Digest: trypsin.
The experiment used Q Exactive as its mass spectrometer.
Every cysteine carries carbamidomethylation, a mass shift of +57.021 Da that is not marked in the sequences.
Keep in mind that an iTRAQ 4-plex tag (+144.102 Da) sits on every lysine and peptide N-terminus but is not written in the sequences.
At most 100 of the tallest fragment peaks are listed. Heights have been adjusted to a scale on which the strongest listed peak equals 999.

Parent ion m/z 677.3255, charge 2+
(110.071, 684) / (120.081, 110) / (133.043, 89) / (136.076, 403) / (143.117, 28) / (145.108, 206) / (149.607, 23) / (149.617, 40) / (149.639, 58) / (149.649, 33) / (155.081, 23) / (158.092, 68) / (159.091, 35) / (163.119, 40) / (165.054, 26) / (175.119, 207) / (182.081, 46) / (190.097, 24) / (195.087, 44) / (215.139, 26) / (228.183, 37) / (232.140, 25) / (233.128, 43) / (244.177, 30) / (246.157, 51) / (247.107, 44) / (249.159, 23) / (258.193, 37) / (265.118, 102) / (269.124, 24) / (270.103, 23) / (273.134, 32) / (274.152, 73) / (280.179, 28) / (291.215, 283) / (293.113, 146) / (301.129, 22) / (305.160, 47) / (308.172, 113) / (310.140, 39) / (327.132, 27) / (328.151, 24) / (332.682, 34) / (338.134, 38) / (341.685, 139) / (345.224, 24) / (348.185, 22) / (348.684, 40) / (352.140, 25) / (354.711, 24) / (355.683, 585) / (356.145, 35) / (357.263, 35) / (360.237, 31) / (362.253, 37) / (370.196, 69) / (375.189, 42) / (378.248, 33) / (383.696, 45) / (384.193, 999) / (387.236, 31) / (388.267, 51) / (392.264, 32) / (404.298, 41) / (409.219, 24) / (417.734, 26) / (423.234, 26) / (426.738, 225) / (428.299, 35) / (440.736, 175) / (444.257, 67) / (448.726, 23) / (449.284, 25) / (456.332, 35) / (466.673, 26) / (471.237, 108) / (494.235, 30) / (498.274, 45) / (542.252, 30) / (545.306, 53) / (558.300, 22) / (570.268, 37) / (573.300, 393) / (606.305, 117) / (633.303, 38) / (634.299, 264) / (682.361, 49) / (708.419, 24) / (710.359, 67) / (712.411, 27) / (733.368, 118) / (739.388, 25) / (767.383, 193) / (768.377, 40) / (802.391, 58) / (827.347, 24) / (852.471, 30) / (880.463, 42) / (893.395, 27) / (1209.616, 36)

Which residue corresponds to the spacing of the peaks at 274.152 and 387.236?
The interval measures 113.084 and matches leucine or isoleucine (L/I), residue mass 113.084.

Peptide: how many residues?
10 residues long.

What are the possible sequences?
ELGEHGLYEY (99%)

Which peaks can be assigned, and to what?
182.081 y_1
274.152 b_1
387.236 b_2
444.257 b_3
573.300 b_4
710.359 b_5
355.683 b_5 2+
767.383 b_6
384.193 b_6 2+
880.463 b_7
440.736 b_7 2+
293.113 y_2-H2O
375.189 b_6-H2O 2+
246.157 a_1
545.306 a_4
682.361 a_5
739.388 a_6
852.471 a_7
195.087 int(HG)
308.172 int(HGL)
471.237 int(HGLY)
110.071 H immonium
136.076 Y immonium
145.108 intact tag

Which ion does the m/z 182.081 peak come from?
m/z 182.081 corresponds to y_1, i.e. the last residue (Y), charge 1+.

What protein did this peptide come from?
Aldehyde dehydrogenase 1A1 (Aldh1a1, P24549), residues 477 to 486 (not unique: other genes encoding it, 1).

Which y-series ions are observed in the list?
y1.